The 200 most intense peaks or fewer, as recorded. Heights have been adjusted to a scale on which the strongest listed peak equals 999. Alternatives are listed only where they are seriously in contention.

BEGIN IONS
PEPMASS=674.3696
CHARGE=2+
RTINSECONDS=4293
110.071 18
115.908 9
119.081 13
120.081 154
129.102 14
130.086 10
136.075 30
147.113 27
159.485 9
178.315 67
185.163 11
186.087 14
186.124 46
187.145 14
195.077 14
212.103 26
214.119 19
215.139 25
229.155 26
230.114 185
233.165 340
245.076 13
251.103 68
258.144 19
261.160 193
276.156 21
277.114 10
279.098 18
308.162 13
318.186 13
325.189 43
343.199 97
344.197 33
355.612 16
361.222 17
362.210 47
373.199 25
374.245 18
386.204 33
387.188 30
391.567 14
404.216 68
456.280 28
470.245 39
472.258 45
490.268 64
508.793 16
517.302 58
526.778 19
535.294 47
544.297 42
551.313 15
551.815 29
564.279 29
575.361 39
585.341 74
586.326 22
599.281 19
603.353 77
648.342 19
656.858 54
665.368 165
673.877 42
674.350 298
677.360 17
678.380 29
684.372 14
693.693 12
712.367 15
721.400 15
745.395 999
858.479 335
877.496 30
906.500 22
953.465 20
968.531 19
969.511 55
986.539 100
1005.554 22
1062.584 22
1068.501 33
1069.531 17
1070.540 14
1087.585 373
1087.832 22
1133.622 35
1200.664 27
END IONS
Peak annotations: 147.113 -> y1 +K | 276.156 -> y2 +E | 404.216 -> y3 +Q | 517.302 -> y4 +I | 648.342 -> y5 +M | 745.395 -> y6 +P | 373.199 -> y6^2 | 858.479 -> y7 +L | 986.539 -> y8 +Q | 1087.585 -> y9 +T | 544.297 -> y9^2 | 1200.664 -> y10 +L | 261.160 -> b2 +FL | 362.210 -> b3 +T | 490.268 -> b4 +Q | 603.353 -> b5 +L | 129.102 -> y1-H2O | 130.086 -> y1-NH3 | 258.144 -> y2-H2O | 386.204 -> y3-H2O | 387.188 -> y3-NH3 | 968.531 -> y8-H2O | 969.511 -> y8-NH3 | 535.294 -> y9-H2O^2 | 344.197 -> b3-H2O | 472.258 -> b4-H2O | 585.341 -> b5-H2O | 586.326 -> b5-NH3 | 233.165 -> a2 | 575.361 -> a5 | 665.368 -> parent-H2O^2 | 187.145 -> internal LT-CO | 212.103 -> internal TQ-H2O | 215.139 -> internal LT | 230.114 -> internal TQ | 325.189 -> internal LTQ-H2O | 343.199 -> internal LTQ | 470.245 -> internal QLPM | 120.081 -> immonium F
Peptide candidates: {"FLTQLPMIQEK": "99%"}
Calculated mass: 1346.7268 Da
Mass error: -1.6 ppm
Backbone bonds with an ion: 10 of 10
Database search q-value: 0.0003
Order not fixed by the main ion series: none

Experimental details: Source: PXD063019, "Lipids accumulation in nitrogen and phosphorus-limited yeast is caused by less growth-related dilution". The study's record names Yarrowia lipolytica and Rhodotorula toruloides. The study tests whether lipid accumulation in nitrogen- or phosphorus-limited oleaginous yeasts comes from higher lipid biosynthetic flux or from less dilution by growth, using 13C-glucose tracing and quantitative proteomics in Rhodotorula toruloides and Yarrowia lipolytica. These runs are label-free, absolute-quantification proteomics of R. toruloides lysate spiked with the UPS2 standard and fractionated by reverse-phase HPLC. Sample details: strain: IFO0880; material: cells; method: label-free data-dependent acquisition, Orbitrap Fusion Lumos. Digestion: trypsin. Fragmentation = HCD.